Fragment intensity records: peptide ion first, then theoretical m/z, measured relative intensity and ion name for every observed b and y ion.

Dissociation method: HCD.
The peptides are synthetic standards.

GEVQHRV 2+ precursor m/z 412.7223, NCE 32
(187.071, 0.51) [b2] (270.156, 0.09) [y4++] (274.187, 0.19) [y2] (286.140, 0.06) [b3] (319.690, 0.18) [y5++]
(354.183, 0.04) [b6++] (384.212, 0.04) [y6++] (411.246, 0.66) [y3] (539.305, 1.00) [y4] (551.257, 0.02) [b5]
(638.373, 0.61) [y5] (767.416, 0.01) [y6]

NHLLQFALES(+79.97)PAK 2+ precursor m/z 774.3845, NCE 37
(147.113, 0.18) [y1] (218.150, 0.06) [y2] (252.109, 1.00) [b2] (315.203, 0.20) [y3] (365.193, 0.53) [b3]
(478.277, 0.12) [b4] (482.201, 0.05) [y4] (606.336, 0.07) [b5] (701.332, 0.02) [b12++] (753.404, 0.05) [b6]
(795.365, 0.03) [y7] (824.441, 0.06) [b7] (937.525, 0.04) [b8] (942.433, 0.04) [y8] (1183.576, 0.05) [y10]
(1296.660, 0.03) [y11]

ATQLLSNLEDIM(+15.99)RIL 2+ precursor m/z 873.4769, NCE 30
(132.102, 0.05) [y1] (173.092, 0.08) [b2] (245.186, 0.05) [y2] (301.151, 1.00) [b3] (401.287, 0.22) [y3]
(414.235, 0.91) [b4] (527.319, 0.28) [b5] (548.323, 0.22) [y4] (614.351, 0.12) [b6] (661.407, 0.15) [y5]
(776.433, 0.29) [y6] (841.478, 0.30) [b8] (905.476, 0.40) [y7] (1018.560, 0.20) [y8] (1132.603, 0.29) [y9]
(1219.635, 0.90) [y10] (1332.719, 0.35) [y11] (1445.803, 0.14) [y12]

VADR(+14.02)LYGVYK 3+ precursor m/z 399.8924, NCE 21
(147.113, 0.02) [y1] (171.113, 0.03) [b2] (310.176, 0.03) [y2] (456.769, 0.03) [y7++] (466.266, 0.04) [y4]
(514.282, 0.33) [y8++] (549.801, 1.00) [y9++] (569.341, 0.01) [b5] (629.329, 0.01) [y5] (789.425, 0.03) [b7]